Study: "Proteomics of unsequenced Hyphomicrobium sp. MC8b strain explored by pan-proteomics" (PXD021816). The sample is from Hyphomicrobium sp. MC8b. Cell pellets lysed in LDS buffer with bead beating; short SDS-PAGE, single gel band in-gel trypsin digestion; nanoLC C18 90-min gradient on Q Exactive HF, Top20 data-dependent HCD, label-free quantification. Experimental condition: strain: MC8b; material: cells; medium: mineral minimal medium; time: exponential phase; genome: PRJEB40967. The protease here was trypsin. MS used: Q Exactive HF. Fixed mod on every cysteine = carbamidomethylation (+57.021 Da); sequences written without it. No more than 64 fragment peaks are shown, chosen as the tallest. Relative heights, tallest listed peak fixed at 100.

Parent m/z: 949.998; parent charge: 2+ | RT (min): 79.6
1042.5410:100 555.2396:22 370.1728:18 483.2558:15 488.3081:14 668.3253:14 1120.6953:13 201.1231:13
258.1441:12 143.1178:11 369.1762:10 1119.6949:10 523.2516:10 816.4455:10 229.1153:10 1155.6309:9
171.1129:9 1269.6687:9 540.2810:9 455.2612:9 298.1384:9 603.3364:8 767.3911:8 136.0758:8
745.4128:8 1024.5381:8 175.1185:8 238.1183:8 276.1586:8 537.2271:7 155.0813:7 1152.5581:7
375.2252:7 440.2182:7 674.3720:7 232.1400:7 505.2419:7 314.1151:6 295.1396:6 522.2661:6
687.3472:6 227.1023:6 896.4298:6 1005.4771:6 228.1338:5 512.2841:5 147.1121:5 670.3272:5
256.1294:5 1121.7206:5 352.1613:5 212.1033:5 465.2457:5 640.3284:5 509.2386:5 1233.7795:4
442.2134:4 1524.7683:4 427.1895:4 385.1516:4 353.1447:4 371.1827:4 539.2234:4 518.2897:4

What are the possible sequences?
AVFGPGTNIPEAAADLVEK
Chance of being right: 0.99

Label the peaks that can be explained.
mz,ion
147.1121,y1
276.1586,y2
375.2252,y3
488.3081,y4
603.3364,y5
674.3720,y6
745.4128,y7
816.4455,y8
1042.5410,y10
1155.6309,y11
1269.6687,y12
171.1129,b2
1524.7683,b16
258.1441,y2-H2O
1024.5381,y10-H2O
143.1178,a2
212.1033,int(GPG)
238.1183,int(PGT-H2O)
256.1294,int(PGT)
298.1384,int(PEA)
369.1762,int(PEAA)
370.1728,int(PGTN)
483.2558,int(PGTNI)
555.2396,int(PEAAAD)

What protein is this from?
Methylmalonyl-CoA mutase (SAMN04488557_0723, A0A1I7MXX6, Hyphomicrobium facile), residues 692 to 710; the same sequence is also encoded elsewhere (other genes: 1).